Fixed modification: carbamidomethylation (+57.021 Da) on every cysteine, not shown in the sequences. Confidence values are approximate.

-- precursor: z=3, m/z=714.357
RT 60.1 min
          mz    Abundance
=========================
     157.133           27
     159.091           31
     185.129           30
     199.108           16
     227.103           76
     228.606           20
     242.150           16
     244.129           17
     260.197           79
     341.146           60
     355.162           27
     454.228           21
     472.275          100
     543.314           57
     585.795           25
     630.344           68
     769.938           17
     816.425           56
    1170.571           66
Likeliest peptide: ALGFEPENLPEQWSAPDLK 0.90
Chemical formula: C98H145N23O31
Matched intensity: 93%
Bonds covered: 8 of 18
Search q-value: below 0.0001
Organism: Caulobacter vibrioides
Measured neutral mass: 2140.049 Da
Stretches of unproven order: A1-L2, F4-L9, P10-Q12, P16-D17, L18-K19
Marked peaks: a2 at 157.133; imm. W at 159.091; b2 at 185.129; int EP-CO at 199.108; int EP at 227.103; b3 at 242.150; y2 at 260.197; int PEN at 341.146; int PEQ at 355.162; int PENL at 454.228; y4 at 472.275; y5 at 543.314; y10++ at 585.795; y6 at 630.344; y7 at 816.425; y10 at 1170.571

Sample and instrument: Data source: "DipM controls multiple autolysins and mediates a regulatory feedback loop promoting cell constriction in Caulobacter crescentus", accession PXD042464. Taxonomy: Caulobacter vibrioides. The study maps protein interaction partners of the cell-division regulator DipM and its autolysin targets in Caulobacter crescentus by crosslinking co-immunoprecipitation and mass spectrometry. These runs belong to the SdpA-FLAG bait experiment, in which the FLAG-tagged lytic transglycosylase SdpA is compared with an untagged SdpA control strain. Experimental condition: strain: NA1000 derivative; material: cells; extract: anti-FLAG co-immunoprecipitation after formaldehyde crosslinking. Cleaved with trypsin. MS/MS on Q Exactive Plus, fragmentation by HCD.